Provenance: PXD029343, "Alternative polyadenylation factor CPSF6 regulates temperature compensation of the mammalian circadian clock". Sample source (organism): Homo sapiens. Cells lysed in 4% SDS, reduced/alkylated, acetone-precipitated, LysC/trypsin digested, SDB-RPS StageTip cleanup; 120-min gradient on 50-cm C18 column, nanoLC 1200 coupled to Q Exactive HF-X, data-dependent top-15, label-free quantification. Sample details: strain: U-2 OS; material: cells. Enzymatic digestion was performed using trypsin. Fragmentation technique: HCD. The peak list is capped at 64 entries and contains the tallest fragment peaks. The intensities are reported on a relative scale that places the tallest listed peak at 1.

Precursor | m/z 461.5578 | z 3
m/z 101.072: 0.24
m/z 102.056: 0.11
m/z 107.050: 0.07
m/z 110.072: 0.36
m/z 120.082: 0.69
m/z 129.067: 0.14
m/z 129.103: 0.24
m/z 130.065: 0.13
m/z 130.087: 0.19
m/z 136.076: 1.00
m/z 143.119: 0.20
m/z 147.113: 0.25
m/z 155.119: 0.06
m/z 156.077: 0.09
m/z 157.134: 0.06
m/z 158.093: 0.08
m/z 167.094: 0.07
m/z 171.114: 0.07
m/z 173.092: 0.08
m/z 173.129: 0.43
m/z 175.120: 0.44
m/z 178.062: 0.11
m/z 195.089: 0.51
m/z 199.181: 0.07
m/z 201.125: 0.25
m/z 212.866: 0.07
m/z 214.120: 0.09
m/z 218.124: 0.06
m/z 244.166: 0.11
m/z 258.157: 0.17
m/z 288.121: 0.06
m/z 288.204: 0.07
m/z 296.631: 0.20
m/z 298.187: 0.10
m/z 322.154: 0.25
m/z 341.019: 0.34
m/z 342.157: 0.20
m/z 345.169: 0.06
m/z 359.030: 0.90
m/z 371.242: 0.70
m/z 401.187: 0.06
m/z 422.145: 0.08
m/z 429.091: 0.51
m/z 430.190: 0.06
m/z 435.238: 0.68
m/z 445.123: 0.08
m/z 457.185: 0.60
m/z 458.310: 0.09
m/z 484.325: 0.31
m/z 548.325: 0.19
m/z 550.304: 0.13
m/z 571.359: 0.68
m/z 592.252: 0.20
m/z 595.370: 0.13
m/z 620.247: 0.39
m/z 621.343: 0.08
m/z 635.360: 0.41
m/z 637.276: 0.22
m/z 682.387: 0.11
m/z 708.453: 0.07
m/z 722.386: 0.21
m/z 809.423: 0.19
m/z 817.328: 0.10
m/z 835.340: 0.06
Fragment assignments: 175.120 y1 +R | 322.154 y2 +M[+15.9949] | 435.238 y3 +L | 218.124 y3++ | 548.325 y4 +L | 635.360 y5 +S | 195.089 b2 +GH | 342.157 b3 +F | 457.185 b4 +D | 620.247 b5 +Y | 835.340 b7 +QS | 158.093 y1-NH3 | 258.157 y2-CH4SO | 371.242 y3-CH4SO | 484.325 y4-CH4SO | 571.359 y5-CH4SO | 817.328 b7-H2O | 167.094 a2 | 592.252 a5 | 173.129 internal SL-CO | 201.125 internal SL | 101.072 imm. Q | 110.072 imm. H | 120.082 imm. F | 136.076 imm. Y
Sequence: GHFDYQSLLM[+15.9949]R (firm)
Elemental formula: C61H91N17O18S | Intensity explained: 61% | Backbone bonds with an ion: 9 of 10 | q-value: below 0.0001 | Residues the ladder does not order: G1-H2